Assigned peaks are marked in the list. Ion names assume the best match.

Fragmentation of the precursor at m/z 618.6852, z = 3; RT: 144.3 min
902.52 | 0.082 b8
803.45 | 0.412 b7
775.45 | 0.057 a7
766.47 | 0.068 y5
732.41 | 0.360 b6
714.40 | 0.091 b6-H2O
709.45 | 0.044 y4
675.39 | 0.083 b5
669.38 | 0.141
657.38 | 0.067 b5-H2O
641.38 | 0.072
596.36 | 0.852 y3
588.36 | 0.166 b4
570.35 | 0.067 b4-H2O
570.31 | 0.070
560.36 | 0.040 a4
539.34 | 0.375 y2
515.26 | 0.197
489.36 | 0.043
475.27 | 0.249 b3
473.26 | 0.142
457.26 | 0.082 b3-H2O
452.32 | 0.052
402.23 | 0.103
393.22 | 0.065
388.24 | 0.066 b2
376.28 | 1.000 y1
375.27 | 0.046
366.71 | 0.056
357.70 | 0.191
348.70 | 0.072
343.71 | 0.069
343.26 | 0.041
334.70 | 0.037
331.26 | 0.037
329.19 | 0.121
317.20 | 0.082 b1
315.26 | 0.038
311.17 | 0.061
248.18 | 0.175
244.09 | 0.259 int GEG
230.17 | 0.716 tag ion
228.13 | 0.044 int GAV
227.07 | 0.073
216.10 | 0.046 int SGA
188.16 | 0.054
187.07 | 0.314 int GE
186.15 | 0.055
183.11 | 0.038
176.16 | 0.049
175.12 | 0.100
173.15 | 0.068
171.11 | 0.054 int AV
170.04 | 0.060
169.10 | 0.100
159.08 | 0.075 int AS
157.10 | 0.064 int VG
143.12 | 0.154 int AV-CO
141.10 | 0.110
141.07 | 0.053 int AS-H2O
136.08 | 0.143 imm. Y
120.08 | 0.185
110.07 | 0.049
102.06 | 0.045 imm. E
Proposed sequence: [TMT6plex]-SASLSGAVGEGLGYK[TMT6plex]
Posterior probability: 99%
Competing matches: none found
Modified residues: a TMT 6/10/11-plex tag on the N-terminus and a TMT 6/10/11-plex tag on K15 | Theoretical neutral mass: 1853.0300 Da | Precursor error: +2.0 ppm | Intensity explained: 69% | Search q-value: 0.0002 | Organism: Emiliania huxleyi | Order not shown by the fragments: G9-E10
Looks chimeric with: [TMT6plex]-GGEPVLPAFEDPNER/3 at m/z 619.32, with y1 175.12, b3 473.26, y4 515.26, b4 570.31, b5 669.38

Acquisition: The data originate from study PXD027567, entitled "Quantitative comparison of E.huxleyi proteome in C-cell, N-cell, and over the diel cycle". The biological material was derived from Emiliania huxleyi. Proteins were cut into peptides with trypsin. Fragmentation by HCD; spectra measured on Q Exactive HF.